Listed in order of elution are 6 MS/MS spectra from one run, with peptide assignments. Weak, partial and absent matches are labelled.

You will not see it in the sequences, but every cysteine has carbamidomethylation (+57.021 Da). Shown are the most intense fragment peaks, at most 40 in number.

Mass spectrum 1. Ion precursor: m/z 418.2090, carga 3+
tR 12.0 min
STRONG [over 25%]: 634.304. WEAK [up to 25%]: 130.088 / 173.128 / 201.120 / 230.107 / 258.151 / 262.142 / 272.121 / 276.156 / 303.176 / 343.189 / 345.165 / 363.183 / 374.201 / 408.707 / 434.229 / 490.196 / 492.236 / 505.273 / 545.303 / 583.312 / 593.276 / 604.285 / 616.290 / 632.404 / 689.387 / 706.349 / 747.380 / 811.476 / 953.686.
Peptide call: GEYRLQTEEK (prob. 0.90)
Calculated mass: 1251.6095 Da | Precursor error: -3.5 ppm | Cleavages seen: 3 of 9 | Order not fixed by the main ion series: G1-L5, T7-E8, E9-K10
Matched peaks: y2 at 276.16; y5 at 634.30; b6 at 747.38; b6^2 at 374.20; y1-NH3 at 130.09; y2-H2O at 258.15; y5-H2O at 616.29

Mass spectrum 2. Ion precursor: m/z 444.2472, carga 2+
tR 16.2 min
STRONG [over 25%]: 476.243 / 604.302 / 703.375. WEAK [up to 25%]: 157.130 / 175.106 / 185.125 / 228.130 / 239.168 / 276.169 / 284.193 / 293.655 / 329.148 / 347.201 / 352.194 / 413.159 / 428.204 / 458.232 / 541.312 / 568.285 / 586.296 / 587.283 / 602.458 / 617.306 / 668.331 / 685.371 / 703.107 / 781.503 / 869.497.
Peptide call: AIVQEATR (prob. 0.99)
Calculated mass: 886.4872 Da | Precursor error: -8.3 ppm | Cleavages seen: 5 of 7 | Order not fixed by the main ion series: A1-I2, T7-R8
Matched peaks: y2 at 276.17; y3 at 347.20; y4 at 476.24; y5 at 604.30; y6 at 703.38; y6^2 at 352.19; b2 at 185.13; b3 at 284.19; b5 at 541.31; y4-H2O at 458.23; y5-H2O at 586.30; y5-NH3 at 587.28; y5-H2O^2 at 293.66; y6-H2O at 685.37; a2 at 157.13; int VQ at 228.13; int QEA at 329.15

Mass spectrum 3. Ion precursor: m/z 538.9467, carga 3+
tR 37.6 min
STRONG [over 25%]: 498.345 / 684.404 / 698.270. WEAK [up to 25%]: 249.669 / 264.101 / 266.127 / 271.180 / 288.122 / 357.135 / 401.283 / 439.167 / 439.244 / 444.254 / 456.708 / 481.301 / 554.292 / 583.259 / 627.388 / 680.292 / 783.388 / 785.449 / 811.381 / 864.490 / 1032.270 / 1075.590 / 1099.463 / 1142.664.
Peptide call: EPMKDDITGEPLIR selected as M+1 (prob. 0.90)
Calculated mass: 1612.8131 Da | Cleavages seen: 5 of 13 | Order not fixed by the main ion series: E1-I7, L12-R14
Matched peaks: y3 at 401.28; y4 at 498.35; y4^2 at 249.67; y5 at 627.39; y6 at 684.40; y7 at 785.45; y2-NH3 at 271.18; y4-NH3 at 481.30; b5-H2O at 583.26; b6-H2O at 698.27; b7-H2O at 811.38; b8-H2O^2 at 456.71; b10-NH3 at 1099.46; int TGE at 288.12

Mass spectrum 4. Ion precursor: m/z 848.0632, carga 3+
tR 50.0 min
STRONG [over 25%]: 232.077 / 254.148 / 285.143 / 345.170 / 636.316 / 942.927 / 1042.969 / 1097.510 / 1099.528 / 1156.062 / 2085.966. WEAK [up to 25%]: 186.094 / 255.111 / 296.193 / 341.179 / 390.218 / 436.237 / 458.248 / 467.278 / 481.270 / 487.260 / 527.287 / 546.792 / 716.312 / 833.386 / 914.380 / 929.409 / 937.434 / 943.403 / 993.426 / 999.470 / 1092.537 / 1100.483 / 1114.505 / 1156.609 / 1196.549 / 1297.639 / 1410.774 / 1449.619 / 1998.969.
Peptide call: ACLISLGYDVENDRQGDAEFNR (prob. 0.90)
Calculated mass: 2541.1554 Da | Precursor error: +4.9 ppm | Cleavages seen: 9 of 21 | Order not fixed by the main ion series: A1-C2, Y8-V10, E11-D17, A18-E19, F20-R22
Matched peaks: y3 at 436.24; y5 at 636.32; y15^2 at 914.38; y16^2 at 942.93; y17^2 at 999.47; y18^2 at 1042.97; y19^2 at 1099.53; y20^2 at 1156.06; b2 at 232.08; b3 at 345.17; b4 at 458.25; b10 at 1092.54; b5-H2O at 527.29

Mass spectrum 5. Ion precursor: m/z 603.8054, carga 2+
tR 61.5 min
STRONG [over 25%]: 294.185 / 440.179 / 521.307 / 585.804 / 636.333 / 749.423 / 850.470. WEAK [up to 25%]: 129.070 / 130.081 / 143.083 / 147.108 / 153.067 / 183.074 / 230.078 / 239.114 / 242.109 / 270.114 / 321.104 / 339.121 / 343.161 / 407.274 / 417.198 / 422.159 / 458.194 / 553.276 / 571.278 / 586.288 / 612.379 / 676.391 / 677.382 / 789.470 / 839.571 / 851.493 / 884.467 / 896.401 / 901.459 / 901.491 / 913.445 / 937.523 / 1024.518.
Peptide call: [Gln->pyro-Glu]-QASSTLDNLFK (prob. 0.99)
Calculated mass: 1205.5928 Da | Precursor error: +2.8 ppm | Cleavages seen: 9 of 10 | Order not fixed by the main ion series: Q1-A2
Matched peaks: y1 at 147.11; y2 at 294.19; y3 at 407.27; y4 at 521.31; y5 at 636.33; y6 at 749.42; y7 at 850.47; y8 at 937.52; y9 at 1024.52; b2 at 183.07; b3 at 270.11; b5 at 458.19; b6 at 571.28; b9 at 913.45; y1-NH3 at 130.08; b4-H2O at 339.12; b5-H2O at 440.18; b6-H2O at 553.28; b9-NH3 at 896.40; a3 at 242.11; int DN at 230.08; int LDN at 343.16; int STLD at 417.20

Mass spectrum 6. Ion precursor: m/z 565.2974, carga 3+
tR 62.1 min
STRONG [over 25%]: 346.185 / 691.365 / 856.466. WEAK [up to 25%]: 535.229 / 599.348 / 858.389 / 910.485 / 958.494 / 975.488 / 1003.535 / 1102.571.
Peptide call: YKHVYPKSCVVVSK (prob. 0.40) or KLDLEAWFPGSGAFR (prob. 0.20)
More than one peptide fits the precursor and some of the fragments.
Matched peaks for the first candidate: b5 at 691.37; b5^2 at 346.19; b8 at 1003.54

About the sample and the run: The proteins underwent trypsin digestion.